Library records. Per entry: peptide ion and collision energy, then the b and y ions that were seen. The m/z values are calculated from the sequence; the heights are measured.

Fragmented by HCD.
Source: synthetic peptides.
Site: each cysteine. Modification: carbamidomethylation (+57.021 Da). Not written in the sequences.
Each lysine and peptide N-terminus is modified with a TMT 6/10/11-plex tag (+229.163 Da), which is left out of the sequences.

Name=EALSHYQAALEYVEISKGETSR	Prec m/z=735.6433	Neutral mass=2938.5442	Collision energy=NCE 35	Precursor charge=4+
#m/z (Th), Relative intensity, ion
175.119, 3601, y1
262.151, 500, y2
359.213, 800, b1
363.199, 800, y3
384.216, 10000, b5^2+
430.250, 1500, b2
465.748, 4900, b6^2+
529.777, 8198, b7^2+
543.334, 2400, b3
549.263, 900, y5
553.822, 1700, y8^2+
565.296, 7402, b8^2+
600.814, 5200, b9^2+
618.343, 1300, y9^2+
630.366, 8901, b4
657.356, 1899, b10^2+
667.878, 2500, y10^2+
721.878, 3701, b11^2+
749.409, 5898, y11^2+
767.425, 4700, b5
813.930, 4800, y12^2+
870.472, 7402, y13^2+
905.991, 7002, y14^2+
922.485, 900, b21^3+
930.488, 1200, b6
941.510, 8501, y15^2+
993.553, 1899, y7
1005.539, 5801, y16^2+
1087.071, 2600, y17^2+
1106.637, 1200, y8
1235.679, 1100, y9
1313.705, 2900, b10
1334.748, 800, y10

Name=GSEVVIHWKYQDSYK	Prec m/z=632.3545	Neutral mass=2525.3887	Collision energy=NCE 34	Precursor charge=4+
#m/z (Th), Relative intensity, ion
287.192, 392, b1
374.224, 196, b2
376.276, 5488, y1
476.277, 5293, b7^2+
498.966, 3137, b9^3+
503.266, 4314, b3
539.339, 1569, y2
553.320, 1960, b10^3+
569.316, 1177, b8^2+
571.644, 6079, y9^3+
596.007, 2157, b11^3+
602.335, 9609, b4
609.338, 1372, y10^3+
626.371, 7256, y3
634.349, 3333, b12^3+
642.361, 392, y11^3+
675.384, 392, y12^3+
695.393, 6665, y7^2+
701.403, 10000, b5
741.398, 2354, y4
788.432, 10000, y8^2+
814.487, 5884, b6
856.962, 4902, y9^2+
913.504, 980, y10^2+
951.546, 784, b7
1032.520, 1372, y6

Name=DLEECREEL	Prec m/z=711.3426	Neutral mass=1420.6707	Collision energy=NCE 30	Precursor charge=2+
#m/z (Th), Relative intensity, ion
132.102, 1400, y1
261.145, 400, y2
345.197, 10000, b1
390.187, 200, y3
458.281, 2400, b2
516.753, 4500, b6^2+
546.288, 500, y4
581.274, 2900, b7^2+
587.324, 6099, b3
645.795, 7402, b8^2+
706.319, 5498, y5
716.366, 7500, b4
835.361, 1600, y6
876.397, 1100, b5
964.404, 1000, y7
1077.488, 2500, y8

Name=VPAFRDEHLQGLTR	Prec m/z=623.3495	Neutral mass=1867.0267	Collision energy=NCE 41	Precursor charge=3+
#m/z (Th), Relative intensity, ion
175.119, 10000, y1
276.167, 800, y2
329.239, 6602, b1
389.251, 400, y3
400.753, 700, b5^2+
412.741, 800, y7^2+
446.272, 2400, y4
458.266, 1700, b6^2+
497.328, 2300, b3
522.787, 2100, b7^2+
574.331, 3401, y5
591.317, 5000, b8^2+
612.826, 400, y10^2+
644.397, 700, b4
647.859, 1500, b9^2+
687.415, 3501, y6
711.888, 900, b10^2+
740.399, 1500, b11^2+
770.405, 4299, y13^2+
824.474, 3201, y7
847.465, 800, b13^2+
953.516, 2500, y8
1068.543, 2000, y9

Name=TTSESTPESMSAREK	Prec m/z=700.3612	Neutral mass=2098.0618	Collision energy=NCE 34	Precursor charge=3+
#m/z (Th), Relative intensity, ion
331.218, 3201, b1
366.732, 600, y4^2+
376.276, 2400, y1
432.266, 1400, b2
505.318, 1899, y2
519.298, 10000, b3
632.332, 3899, y9^2+
648.340, 2500, b4
682.856, 1200, y10^2+
726.372, 3101, y11^2+
735.372, 1700, b5
790.893, 1200, y12^2+
797.883, 600, b13^2+
834.409, 2200, y13^2+
836.420, 4500, b6
862.404, 600, b14^2+
884.933, 3601, y14^2+
1037.561, 400, y7
1062.515, 2100, b8
1263.656, 900, y9

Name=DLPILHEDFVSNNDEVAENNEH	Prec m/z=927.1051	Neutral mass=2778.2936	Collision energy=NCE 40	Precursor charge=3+
#m/z (Th), Relative intensity, ion
156.077, 9399, y1
285.119, 1200, y2
345.197, 7402, b1
399.162, 1000, y3
458.281, 9902, b2
459.784, 3601, b6^2+
513.205, 1300, y4
524.305, 2400, b7^2+
555.334, 4700, b3
581.819, 10000, b8^2+
642.248, 600, y5
655.353, 1801, b9^2+
668.418, 9702, b4
704.887, 500, b10^2+
713.285, 800, y6
748.403, 100, b11^2+
781.502, 7598, b5
812.353, 200, y7
918.561, 400, b6
919.960, 200, b14^2+
984.481, 100, b15^2+
1047.604, 100, b7
1162.631, 300, b8
1309.699, 100, b9

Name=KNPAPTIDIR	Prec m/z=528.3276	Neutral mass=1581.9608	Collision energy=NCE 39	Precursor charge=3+
#m/z (Th), Relative intensity, ion
175.119, 1300, y1
288.203, 10000, y2
294.218, 400, b1^2+
351.239, 2200, b2^2+
399.766, 900, b3^2+
435.284, 3101, b4^2+
483.810, 100, b5^2+
534.334, 800, b6^2+
587.428, 200, b1
590.876, 200, b7^2+
648.390, 3000, b8^2+
701.471, 200, b2
714.414, 1000, y6
869.561, 200, b4
882.504, 200, y8

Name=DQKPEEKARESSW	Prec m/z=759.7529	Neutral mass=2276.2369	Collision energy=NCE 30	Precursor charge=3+
#m/z (Th), Relative intensity, ion
205.097, 606, y1
292.129, 606, y2
345.197, 10000, b1
415.760, 7271, b3^2+
464.287, 606, b4^2+
473.256, 1212, b2
528.808, 3635, b5^2+
546.804, 4242, y7^2+
593.329, 2121, b6^2+
611.325, 7271, y8^2+
664.305, 606, y5
724.373, 5455, y10^2+
735.342, 909, y6
771.958, 1818, b7^2+
807.477, 1212, b8^2+
830.514, 2121, b3
903.002, 1818, y11^2+
967.031, 9090, y12^2+
1056.609, 1514, b5
1092.600, 909, y7
1185.652, 909, b6
1221.642, 606, y8
1447.738, 1514, y10

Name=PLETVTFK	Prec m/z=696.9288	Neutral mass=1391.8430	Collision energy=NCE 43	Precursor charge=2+
#m/z (Th), Relative intensity, ion
327.223, 700, b1
376.276, 10000, y1
440.307, 4700, b2
523.344, 4500, y2
569.350, 7002, b3
624.392, 5898, y3
670.397, 5801, b4
723.460, 2200, y4
769.466, 2500, b5
824.508, 1899, y5
870.513, 1500, b6
953.551, 900, y6
1017.582, 300, b7
1066.635, 400, y7

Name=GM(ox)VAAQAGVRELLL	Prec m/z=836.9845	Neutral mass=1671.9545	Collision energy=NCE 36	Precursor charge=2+
#m/z (Th), Relative intensity, ion
245.186, 1957, y2
287.192, 6958, b1
434.227, 5869, b2
533.295, 2827, b3
570.840, 435, y11^2+
593.832, 1522, b10^2+
604.333, 3696, b4
643.414, 1957, y5
658.353, 1957, b11^2+
675.370, 2827, b5
714.895, 2391, b12^2+
742.482, 1305, y6
771.437, 3479, b13^2+
799.504, 4565, y7
803.428, 3696, b6
870.541, 4565, y8
874.465, 2174, b7
931.487, 2610, b8
998.599, 3696, y9
1030.555, 1087, b9
1069.636, 6523, y10
1140.674, 10000, y11
1239.742, 5435, y12

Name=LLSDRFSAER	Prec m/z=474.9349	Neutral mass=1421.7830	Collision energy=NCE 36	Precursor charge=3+
#m/z (Th), Relative intensity, ion
175.119, 10000, y1
231.619, 200, y4^2+
304.162, 800, y2
305.153, 300, y5^2+
343.254, 3999, b1
375.199, 2200, y3
383.204, 8501, y6^2+
407.753, 2400, b5^2+
440.717, 300, y7^2+
456.338, 3301, b2
462.231, 6401, y4
481.287, 300, b6^2+
484.233, 500, y8^2+
524.803, 1600, b7^2+
540.775, 2100, y9^2+
543.370, 2000, b3
560.322, 2400, b8^2+
609.299, 5698, y5
624.843, 5601, b9^2+
658.397, 5400, b4

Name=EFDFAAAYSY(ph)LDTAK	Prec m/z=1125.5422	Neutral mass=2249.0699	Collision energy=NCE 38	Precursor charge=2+
#m/z (Th), Relative intensity, ion
359.213, 3899, b1
376.276, 5801, y1
447.313, 2400, y2
506.281, 1400, b2
548.361, 6201, y3
621.308, 10000, b3
663.387, 1400, y4
768.377, 3301, b4
776.472, 1100, y5
839.414, 4199, b5
910.451, 4399, b6
981.488, 3201, b7
1019.501, 500, y6
1106.533, 1200, y7
1144.551, 1200, b8
1231.583, 500, b9
1269.597, 900, y8
1340.634, 700, y9
1411.671, 900, y10
1629.776, 400, y12
1702.724, 300, b12

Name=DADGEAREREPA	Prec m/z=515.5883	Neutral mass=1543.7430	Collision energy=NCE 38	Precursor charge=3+
#m/z (Th), Relative intensity, ion
187.108, 5498, y2
345.197, 1700, b1
379.201, 1899, y6^2+
414.720, 10000, y7^2+
416.234, 1600, b2
472.735, 1300, b7^2+
479.241, 200, y8^2+
507.752, 7798, y9^2+
531.261, 5698, b3
537.257, 500, b8^2+
565.265, 500, y10^2+
588.283, 2300, b4
600.784, 1801, y11^2+
601.294, 1899, y5
717.325, 2000, b5
788.362, 200, b6